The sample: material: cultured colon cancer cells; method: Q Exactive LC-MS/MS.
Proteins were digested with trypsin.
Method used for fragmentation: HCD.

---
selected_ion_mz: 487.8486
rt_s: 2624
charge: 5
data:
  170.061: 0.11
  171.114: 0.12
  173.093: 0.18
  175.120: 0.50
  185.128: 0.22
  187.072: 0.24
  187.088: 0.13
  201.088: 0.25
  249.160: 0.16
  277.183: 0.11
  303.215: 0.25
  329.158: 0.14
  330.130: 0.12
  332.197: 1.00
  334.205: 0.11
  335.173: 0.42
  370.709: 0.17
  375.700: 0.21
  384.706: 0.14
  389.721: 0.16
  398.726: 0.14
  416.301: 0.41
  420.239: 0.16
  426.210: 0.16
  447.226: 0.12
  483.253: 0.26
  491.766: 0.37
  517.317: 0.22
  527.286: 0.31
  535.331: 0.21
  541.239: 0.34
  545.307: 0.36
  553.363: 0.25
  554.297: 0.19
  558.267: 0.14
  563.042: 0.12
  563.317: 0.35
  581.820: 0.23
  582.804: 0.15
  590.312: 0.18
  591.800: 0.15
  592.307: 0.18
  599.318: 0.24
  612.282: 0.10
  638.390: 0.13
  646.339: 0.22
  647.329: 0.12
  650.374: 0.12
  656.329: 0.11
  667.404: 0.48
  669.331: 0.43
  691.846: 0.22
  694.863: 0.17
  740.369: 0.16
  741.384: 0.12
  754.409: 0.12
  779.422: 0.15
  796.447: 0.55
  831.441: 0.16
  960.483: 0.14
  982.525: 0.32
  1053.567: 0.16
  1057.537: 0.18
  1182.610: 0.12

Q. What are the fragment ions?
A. 796.447 is y6, 175.120 is y1, 667.404 is y5, 416.301 is y3, 491.766 is y7(2+), 982.525 is y7, 527.286 is y8(2+), 483.253 is y7-NH3(2+), 303.215 is y2, 553.363 is y4, 201.088 is internal AE, 187.072 is b2, 691.846 is y11(2+), 185.128 is y4(3+), 173.093 is internal AE-CO, 592.307 is y9(2+) 13C, 1053.567 is y8, 389.721 is y6-H2O(2+), 426.210 is internal DGRP, 582.804 is y9-H2O(2+), 779.422 is y6-NH3, 591.800 is y9(2+), 329.158 is internal DGR, 398.726 is y6(2+), 741.384 is y12(2+), 171.114 is internal VA, 650.374 is y5-NH3, 330.130 is internal AEE, 647.329 is y10-H2O(2+), 1182.610 is y9, 277.183 is y4(2+), 656.329 is y10(2+), 334.205 is y5(2+), 612.282 is b6

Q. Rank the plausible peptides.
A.
  DADGRPDKVVAEEAWENHLKR, firm